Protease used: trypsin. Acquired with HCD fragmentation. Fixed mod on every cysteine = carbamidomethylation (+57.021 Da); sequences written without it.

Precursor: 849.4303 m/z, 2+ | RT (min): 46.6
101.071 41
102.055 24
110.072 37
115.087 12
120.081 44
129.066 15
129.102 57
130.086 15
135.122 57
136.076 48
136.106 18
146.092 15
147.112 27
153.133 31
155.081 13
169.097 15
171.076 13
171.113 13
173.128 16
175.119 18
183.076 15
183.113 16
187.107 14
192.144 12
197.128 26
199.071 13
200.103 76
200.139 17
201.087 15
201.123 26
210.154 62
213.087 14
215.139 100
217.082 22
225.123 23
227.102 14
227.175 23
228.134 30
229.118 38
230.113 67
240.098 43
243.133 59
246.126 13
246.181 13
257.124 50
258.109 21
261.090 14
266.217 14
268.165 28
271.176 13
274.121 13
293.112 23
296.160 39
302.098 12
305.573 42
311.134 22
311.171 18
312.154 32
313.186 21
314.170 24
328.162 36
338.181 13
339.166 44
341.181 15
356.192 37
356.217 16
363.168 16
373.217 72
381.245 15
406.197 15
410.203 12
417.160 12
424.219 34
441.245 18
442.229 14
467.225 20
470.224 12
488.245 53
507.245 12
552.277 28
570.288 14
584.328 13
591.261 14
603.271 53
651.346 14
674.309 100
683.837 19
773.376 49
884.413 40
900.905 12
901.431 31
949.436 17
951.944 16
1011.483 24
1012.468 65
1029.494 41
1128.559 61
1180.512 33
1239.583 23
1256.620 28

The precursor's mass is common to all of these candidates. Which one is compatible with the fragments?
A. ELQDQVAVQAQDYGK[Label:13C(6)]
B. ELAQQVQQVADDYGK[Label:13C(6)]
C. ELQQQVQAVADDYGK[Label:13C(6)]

ELAQQVQQVADDYGK[Label:13C(6)] (B). Looking at matched b and y ions, we get 5 for A, 15 for B and 8 for C.

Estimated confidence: 90%
Matched peaks:
101.071 immonium Q
102.055 a1
135.122 y1-H2O
136.076 immonium Y
136.106 y1-NH3
153.133 y1
171.113 int. VA
192.144 y2-H2O
200.103 int. AQ
200.139 int. QV-CO
210.154 y2
215.139 a2
225.123 b2-H2O
228.134 int. QV
243.133 b2
257.124 int. QQ
296.160 b3-H2O
302.098 int. ADD
313.186 int. LAQ
314.170 b3
328.162 int. AQQ
356.192 y3-NH3
373.217 y3
424.219 b4-H2O
441.245 int. LAQQ
442.229 b4
488.245 y4
552.277 b5-H2O
570.288 b5
603.271 y5
651.346 b6-H2O
674.309 y6
683.837 y12-H2O++
773.376 y7
884.413 y8-NH3
901.431 y8
1011.483 y9-H2O
1012.468 y9-NH3
1029.494 y9
1128.559 y10
1239.583 y11-NH3
1256.620 y11